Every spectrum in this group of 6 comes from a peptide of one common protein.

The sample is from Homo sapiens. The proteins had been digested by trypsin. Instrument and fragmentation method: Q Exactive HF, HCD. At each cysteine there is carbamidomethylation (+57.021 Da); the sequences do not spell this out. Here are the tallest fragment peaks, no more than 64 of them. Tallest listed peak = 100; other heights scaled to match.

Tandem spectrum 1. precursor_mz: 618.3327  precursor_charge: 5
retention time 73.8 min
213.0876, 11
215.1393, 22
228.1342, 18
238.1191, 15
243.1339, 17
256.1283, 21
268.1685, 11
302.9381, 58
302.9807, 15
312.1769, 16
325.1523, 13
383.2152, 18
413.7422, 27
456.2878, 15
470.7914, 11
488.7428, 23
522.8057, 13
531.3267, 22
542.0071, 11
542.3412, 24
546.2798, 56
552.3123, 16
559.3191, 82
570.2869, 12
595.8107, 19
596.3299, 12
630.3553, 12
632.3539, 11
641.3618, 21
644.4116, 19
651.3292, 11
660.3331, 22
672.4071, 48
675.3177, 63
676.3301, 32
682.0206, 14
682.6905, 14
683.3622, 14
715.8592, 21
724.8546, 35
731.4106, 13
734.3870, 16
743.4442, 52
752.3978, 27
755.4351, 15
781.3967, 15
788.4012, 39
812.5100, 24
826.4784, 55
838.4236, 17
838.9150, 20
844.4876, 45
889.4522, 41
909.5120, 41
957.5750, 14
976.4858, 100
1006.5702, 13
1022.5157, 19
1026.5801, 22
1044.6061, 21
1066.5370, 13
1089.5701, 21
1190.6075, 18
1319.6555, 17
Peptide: TRTSIIATISPASLNLEETLSTLEYAHR (confident)
Explained peaks:
213.0876, 11 <?>
215.1393, 22 <int. TI>
228.1342, 18 <int. LN>
238.1191, 15 <int. SPA-H2O>
243.1339, 17 <int. LE>
256.1283, 21 <int. SPA>
268.1685, 11 <?>
302.9381, 58 <?>
302.9807, 15 <?>
312.1769, 16 <y2>
325.1523, 13 <?>
383.2152, 18 <y3>
413.7422, 27 <b8-H2O++>
456.2878, 15 <?>
470.7914, 11 <?>
488.7428, 23 <y8++>
522.8057, 13 <b10++>
531.3267, 22 <a5>
542.0071, 11 <?>
542.3412, 24 <?>
546.2798, 56 <y4>
552.3123, 16 <?>
559.3191, 82 <b5>
570.2869, 12 <?>
595.8107, 19 <y10++>
596.3299, 12 <?>
630.3553, 12 <?>
632.3539, 11 <?>
641.3618, 21 <b13-H2O++>
644.4116, 19 <a6>
651.3292, 11 <y11-H2O++>
660.3331, 22 <y11++>
672.4071, 48 <b6>
675.3177, 63 <y5>
676.3301, 32 <?>
682.0206, 14 <y18+++>
682.6905, 14 <?>
683.3622, 14 <?>
715.8592, 21 <y12-H2O++>
724.8546, 35 <y12++>
731.4106, 13 <?>
734.3870, 16 <?>
743.4442, 52 <b7>
752.3978, 27 <?>
755.4351, 15 <?>
781.3967, 15 <y13++>
788.4012, 39 <y6>
812.5100, 24 <?>
826.4784, 55 <b8-H2O>
838.4236, 17 <y14++>
838.9150, 20 <?>
844.4876, 45 <b8>
889.4522, 41 <y7>
909.5120, 41 <?>
957.5750, 14 <b9>
976.4858, 100 <y8>
1006.5702, 13 <?>
1022.5157, 19 <y18++>
1026.5801, 22 <b10-H2O>
1044.6061, 21 <b10>
1066.5370, 13 <?>
1089.5701, 21 <y9>
1190.6075, 18 <y10>
1319.6555, 17 <y11>

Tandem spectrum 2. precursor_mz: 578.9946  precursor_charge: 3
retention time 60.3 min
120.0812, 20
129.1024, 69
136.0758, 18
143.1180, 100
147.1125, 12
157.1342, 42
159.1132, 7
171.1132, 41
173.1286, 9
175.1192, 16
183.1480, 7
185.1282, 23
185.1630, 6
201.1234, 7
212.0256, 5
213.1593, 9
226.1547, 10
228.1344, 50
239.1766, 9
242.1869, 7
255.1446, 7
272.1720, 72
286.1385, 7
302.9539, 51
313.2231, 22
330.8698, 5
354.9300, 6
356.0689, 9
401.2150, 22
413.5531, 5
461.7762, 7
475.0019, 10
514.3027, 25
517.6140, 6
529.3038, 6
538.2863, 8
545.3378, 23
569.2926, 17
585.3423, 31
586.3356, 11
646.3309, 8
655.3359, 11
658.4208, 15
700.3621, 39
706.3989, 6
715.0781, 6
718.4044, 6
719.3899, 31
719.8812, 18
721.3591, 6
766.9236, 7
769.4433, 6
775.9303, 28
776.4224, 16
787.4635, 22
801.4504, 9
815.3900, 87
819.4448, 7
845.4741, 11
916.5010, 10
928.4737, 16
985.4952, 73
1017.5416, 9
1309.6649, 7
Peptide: ALIKEYTEEIERLK (confident)
Explained peaks:
120.0812, 20 <?>
129.1024, 69 <y1-H2O>
136.0758, 18 <Imm-Y>
143.1180, 100 <?>
147.1125, 12 <y1>
157.1342, 42 <a2>
159.1132, 7 <?>
171.1132, 41 <?>
173.1286, 9 <?>
175.1192, 16 <?>
183.1480, 7 <?>
185.1282, 23 <b2>
185.1630, 6 <?>
201.1234, 7 <?>
212.0256, 5 <?>
213.1593, 9 <?>
226.1547, 10 <?>
228.1344, 50 <?>
239.1766, 9 <?>
242.1869, 7 <y2-H2O>
255.1446, 7 <?>
272.1720, 72 <?>
286.1385, 7 <?>
302.9539, 51 <?>
313.2231, 22 <?>
330.8698, 5 <?>
354.9300, 6 <?>
356.0689, 9 <?>
401.2150, 22 <?>
413.5531, 5 <?>
461.7762, 7 <?>
475.0019, 10 <?>
514.3027, 25 <?>
517.6140, 6 <y12+++>
529.3038, 6 <?>
538.2863, 8 <?>
545.3378, 23 <y4>
569.2926, 17 <?>
585.3423, 31 <?>
586.3356, 11 <?>
646.3309, 8 <y10-H2O++>
655.3359, 11 <y10++>
658.4208, 15 <y5>
700.3621, 39 <?>
706.3989, 6 <?>
715.0781, 6 <?>
718.4044, 6 <b6>
719.3899, 31 <y11++>
719.8812, 18 <?>
721.3591, 6 <?>
766.9236, 7 <y12-H2O++>
769.4433, 6 <y6-H2O>
775.9303, 28 <y12++>
776.4224, 16 <?>
787.4635, 22 <y6>
801.4504, 9 <b7-H2O>
815.3900, 87 <?>
819.4448, 7 <b7>
845.4741, 11 <?>
916.5010, 10 <y7>
928.4737, 16 <?>
985.4952, 73 <?>
1017.5416, 9 <y8>
1309.6649, 7 <y10>

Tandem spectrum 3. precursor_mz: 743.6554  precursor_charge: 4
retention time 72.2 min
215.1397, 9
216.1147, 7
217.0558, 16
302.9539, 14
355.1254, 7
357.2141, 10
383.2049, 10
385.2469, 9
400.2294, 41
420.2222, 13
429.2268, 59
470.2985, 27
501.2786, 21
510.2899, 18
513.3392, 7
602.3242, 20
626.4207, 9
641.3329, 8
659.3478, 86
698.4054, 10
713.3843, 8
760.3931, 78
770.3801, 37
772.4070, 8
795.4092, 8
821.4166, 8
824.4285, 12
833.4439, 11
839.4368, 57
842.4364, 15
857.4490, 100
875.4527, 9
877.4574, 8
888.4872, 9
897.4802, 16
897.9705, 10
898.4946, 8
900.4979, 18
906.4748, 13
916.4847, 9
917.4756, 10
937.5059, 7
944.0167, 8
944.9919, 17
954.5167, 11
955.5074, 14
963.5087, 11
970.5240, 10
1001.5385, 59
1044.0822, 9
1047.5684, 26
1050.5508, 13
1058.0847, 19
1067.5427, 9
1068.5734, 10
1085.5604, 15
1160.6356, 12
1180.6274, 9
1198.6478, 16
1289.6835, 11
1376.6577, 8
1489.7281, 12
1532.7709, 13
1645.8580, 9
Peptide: IGLTKLNCFLEQDLKLDIPTGTTPQR (confident)
Explained peaks:
215.1397, 9 <int. LT>
216.1147, 7 <?>
217.0558, 16 <?>
302.9539, 14 <?>
355.1254, 7 <?>
357.2141, 10 <int. DLK>
383.2049, 10 <y3-NH3>
385.2469, 9 <b4>
400.2294, 41 <y3>
420.2222, 13 <y8-H2O++>
429.2268, 59 <y8++>
470.2985, 27 <int. DLKL>
501.2786, 21 <y4>
510.2899, 18 <?>
513.3392, 7 <b5>
602.3242, 20 <y5>
626.4207, 9 <b6>
641.3329, 8 <y6-H2O>
659.3478, 86 <y6>
698.4054, 10 <?>
713.3843, 8 <?>
760.3931, 78 <y7>
770.3801, 37 <?>
772.4070, 8 <?>
795.4092, 8 <?>
821.4166, 8 <?>
824.4285, 12 <?>
833.4439, 11 <y15-NH3++>
839.4368, 57 <y8-H2O>
842.4364, 15 <?>
857.4490, 100 <y8>
875.4527, 9 <?>
877.4574, 8 <?>
888.4872, 9 <?>
897.4802, 16 <y16-H2O++>
897.9705, 10 <y16-NH3++>
898.4946, 8 <?>
900.4979, 18 <b8>
906.4748, 13 <y16++>
916.4847, 9 <?>
917.4756, 10 <?>
937.5059, 7 <?>
944.0167, 8 <b16++>
944.9919, 17 <?>
954.5167, 11 <y17-NH3++>
955.5074, 14 <?>
963.5087, 11 <?>
970.5240, 10 <y9>
1001.5385, 59 <b17++>
1044.0822, 9 <?>
1047.5684, 26 <b9>
1050.5508, 13 <?>
1058.0847, 19 <b18++>
1067.5427, 9 <y10-H2O>
1068.5734, 10 <?>
1085.5604, 15 <y10>
1160.6356, 12 <b10>
1180.6274, 9 <y11-H2O>
1198.6478, 16 <y11>
1289.6835, 11 <b11>
1376.6577, 8 <?>
1489.7281, 12 <?>
1532.7709, 13 <b13>
1645.8580, 9 <b14>

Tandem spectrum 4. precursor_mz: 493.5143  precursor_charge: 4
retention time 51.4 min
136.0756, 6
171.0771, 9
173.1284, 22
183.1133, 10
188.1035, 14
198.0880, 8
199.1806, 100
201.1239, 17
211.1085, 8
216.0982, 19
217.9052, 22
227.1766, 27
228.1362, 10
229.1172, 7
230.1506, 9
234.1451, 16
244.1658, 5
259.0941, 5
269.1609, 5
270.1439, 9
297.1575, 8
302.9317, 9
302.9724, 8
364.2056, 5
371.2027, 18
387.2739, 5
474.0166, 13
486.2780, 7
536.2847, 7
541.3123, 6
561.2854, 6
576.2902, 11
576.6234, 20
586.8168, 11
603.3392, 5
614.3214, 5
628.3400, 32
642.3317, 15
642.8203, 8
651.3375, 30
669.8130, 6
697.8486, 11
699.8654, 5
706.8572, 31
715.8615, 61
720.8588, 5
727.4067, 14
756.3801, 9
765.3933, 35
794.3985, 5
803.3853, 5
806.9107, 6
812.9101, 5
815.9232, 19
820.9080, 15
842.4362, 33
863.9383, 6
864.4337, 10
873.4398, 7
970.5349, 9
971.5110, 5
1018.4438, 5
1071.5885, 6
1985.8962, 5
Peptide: LLNTVEETTKDVSGLHSK (confident)
Explained peaks:
136.0756, 6 <?>
171.0771, 9 <?>
173.1284, 22 <int. TV-CO>
183.1133, 10 <int. TV-H2O>
188.1035, 14 <int. NT-CO>
198.0880, 8 <int. NT-H2O>
199.1806, 100 <a2>
201.1239, 17 <int. TV>
211.1085, 8 <int. VE-H2O>
216.0982, 19 <int. NT>
217.9052, 22 <?>
227.1766, 27 <b2>
228.1362, 10 <int. LN>
229.1172, 7 <int. VE>
230.1506, 9 <int. TK>
234.1451, 16 <y2>
244.1658, 5 <?>
259.0941, 5 <int. EE>
269.1609, 5 <?>
270.1439, 9 <?>
297.1575, 8 <?>
302.9317, 9 <?>
302.9724, 8 <?>
364.2056, 5 <y7++>
371.2027, 18 <y3>
387.2739, 5 <?>
474.0166, 13 <?>
486.2780, 7 <?>
536.2847, 7 <y10++>
541.3123, 6 <y5>
561.2854, 6 <?>
576.2902, 11 <?>
576.6234, 20 <?>
586.8168, 11 <y11++>
603.3392, 5 <?>
614.3214, 5 <?>
628.3400, 32 <y6>
642.3317, 15 <y12-H2O++>
642.8203, 8 <y12-NH3++>
651.3375, 30 <y12++>
669.8130, 6 <?>
697.8486, 11 <?>
699.8654, 5 <?>
706.8572, 31 <b13-H2O++>
715.8615, 61 <b13++>
720.8588, 5 <?>
727.4067, 14 <y7>
756.3801, 9 <y14-H2O++>
765.3933, 35 <y14++>
794.3985, 5 <?>
803.3853, 5 <?>
806.9107, 6 <y15-H2O++>
812.9101, 5 <?>
815.9232, 19 <y15++>
820.9080, 15 <?>
842.4362, 33 <y8>
863.9383, 6 <y16-H2O++>
864.4337, 10 <y16-NH3++>
873.4398, 7 <?>
970.5349, 9 <y9>
971.5110, 5 <?>
1018.4438, 5 <?>
1071.5885, 6 <y10>
1985.8962, 5 <?>

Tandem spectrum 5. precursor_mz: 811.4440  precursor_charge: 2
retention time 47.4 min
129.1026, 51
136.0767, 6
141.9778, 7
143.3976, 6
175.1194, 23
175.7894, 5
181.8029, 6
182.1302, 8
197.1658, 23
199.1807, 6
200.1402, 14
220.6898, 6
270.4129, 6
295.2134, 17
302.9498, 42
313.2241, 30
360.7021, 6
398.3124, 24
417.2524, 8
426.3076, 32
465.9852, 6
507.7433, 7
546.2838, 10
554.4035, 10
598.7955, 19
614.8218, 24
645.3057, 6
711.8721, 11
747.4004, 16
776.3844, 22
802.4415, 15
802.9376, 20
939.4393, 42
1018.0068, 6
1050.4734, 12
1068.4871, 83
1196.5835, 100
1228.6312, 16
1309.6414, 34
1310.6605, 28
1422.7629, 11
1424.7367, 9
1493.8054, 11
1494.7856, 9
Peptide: KALIKEYTEEIER (confident)
Explained peaks:
129.1026, 51 <?>
136.0767, 6 <Imm-Y>
141.9778, 7 <?>
143.3976, 6 <?>
175.1194, 23 <y1>
175.7894, 5 <?>
181.8029, 6 <?>
182.1302, 8 <b2-H2O>
197.1658, 23 <?>
199.1807, 6 <?>
200.1402, 14 <b2>
220.6898, 6 <?>
270.4129, 6 <?>
295.2134, 17 <b3-H2O>
302.9498, 42 <?>
313.2241, 30 <b3>
360.7021, 6 <?>
398.3124, 24 <a4>
417.2524, 8 <y3>
426.3076, 32 <b4>
465.9852, 6 <?>
507.7433, 7 <?>
546.2838, 10 <y4>
554.4035, 10 <b5>
598.7955, 19 <y9++>
614.8218, 24 <?>
645.3057, 6 <?>
711.8721, 11 <y11++>
747.4004, 16 <y12++>
776.3844, 22 <y6>
802.4415, 15 <p-H2O++>
802.9376, 20 <p-NH3++>
939.4393, 42 <y7>
1018.0068, 6 <?>
1050.4734, 12 <y8-H2O>
1068.4871, 83 <y8>
1196.5835, 100 <y9>
1228.6312, 16 <?>
1309.6414, 34 <y10>
1310.6605, 28 <?>
1422.7629, 11 <y11>
1424.7367, 9 <?>
1493.8054, 11 <y12>
1494.7856, 9 <?>

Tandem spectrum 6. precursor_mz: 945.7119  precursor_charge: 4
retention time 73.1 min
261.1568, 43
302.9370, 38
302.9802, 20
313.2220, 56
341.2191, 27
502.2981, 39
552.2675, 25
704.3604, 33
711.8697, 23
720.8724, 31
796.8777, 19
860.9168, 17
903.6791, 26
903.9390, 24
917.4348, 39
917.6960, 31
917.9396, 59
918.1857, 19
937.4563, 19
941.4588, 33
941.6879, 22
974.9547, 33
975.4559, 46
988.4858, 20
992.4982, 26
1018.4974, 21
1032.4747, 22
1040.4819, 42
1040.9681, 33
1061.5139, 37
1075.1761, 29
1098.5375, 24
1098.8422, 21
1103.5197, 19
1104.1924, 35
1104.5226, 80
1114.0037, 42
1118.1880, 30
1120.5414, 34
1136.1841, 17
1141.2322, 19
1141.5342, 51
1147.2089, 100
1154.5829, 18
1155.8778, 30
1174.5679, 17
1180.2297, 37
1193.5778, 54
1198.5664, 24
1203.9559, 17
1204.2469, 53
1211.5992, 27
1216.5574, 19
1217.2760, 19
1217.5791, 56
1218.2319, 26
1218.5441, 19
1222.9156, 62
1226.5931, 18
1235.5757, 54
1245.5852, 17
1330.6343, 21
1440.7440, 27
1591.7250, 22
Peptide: IGAVEEELNRVTELFMDNKNELDQCKSDLQNK (confident)
Explained peaks:
261.1568, 43 <y2>
302.9370, 38 <?>
302.9802, 20 <?>
313.2220, 56 <a4>
341.2191, 27 <b4>
502.2981, 39 <y4>
552.2675, 25 <y9-NH3++>
704.3604, 33 <y6>
711.8697, 23 <b13-H2O++>
720.8724, 31 <b13++>
796.8777, 19 <?>
860.9168, 17 <?>
903.6791, 26 <?>
903.9390, 24 <?>
917.4348, 39 <y15++>
917.6960, 31 <?>
917.9396, 59 <y15++ isotope>
918.1857, 19 <?>
937.4563, 19 <b9-H2O>
941.4588, 33 <p-NH3++++>
941.6879, 22 <?>
974.9547, 33 <y16++>
975.4559, 46 <y8-NH3>
988.4858, 20 <?>
992.4982, 26 <y8>
1018.4974, 21 <?>
1032.4747, 22 <?>
1040.4819, 42 <y17++>
1040.9681, 33 <?>
1061.5139, 37 <?>
1075.1761, 29 <?>
1098.5375, 24 <?>
1098.8422, 21 <?>
1103.5197, 19 <y9-NH3>
1104.1924, 35 <y27+++>
1104.5226, 80 <y27+++ isotope>
1114.0037, 42 <y18++>
1118.1880, 30 <?>
1120.5414, 34 <y9>
1136.1841, 17 <?>
1141.2322, 19 <?>
1141.5342, 51 <?>
1147.2089, 100 <y28+++>
1154.5829, 18 <?>
1155.8778, 30 <?>
1174.5679, 17 <?>
1180.2297, 37 <y29+++>
1193.5778, 54 <?>
1198.5664, 24 <?>
1203.9559, 17 <?>
1204.2469, 53 <?>
1211.5992, 27 <?>
1216.5574, 19 <?>
1217.2760, 19 <?>
1217.5791, 56 <y10-H2O>
1218.2319, 26 <?>
1218.5441, 19 <y10-NH3>
1222.9156, 62 <y31+++>
1226.5931, 18 <?>
1235.5757, 54 <y10>
1245.5852, 17 <?>
1330.6343, 21 <b23++>
1440.7440, 27 <b13>
1591.7250, 22 <y13>

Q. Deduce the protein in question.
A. Kinesin-like protein KIF11 (KIF11, P52732).

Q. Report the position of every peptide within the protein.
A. TRTSIIATISPASLNLEETLSTLEYAHR (328-355), KALIKEYTEEIER (372-384), ALIKEYTEEIERLK (373-386), IGAVEEELNRVTELFMDNKNELDQCKSDLQNK (426-457), LLNTVEETTKDVSGLHSK (499-516), IGLTKLNCFLEQDLKLDIPTGTTPQR (904-929).

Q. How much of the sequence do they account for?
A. 11% of the sequence (119 out of 1056 residues).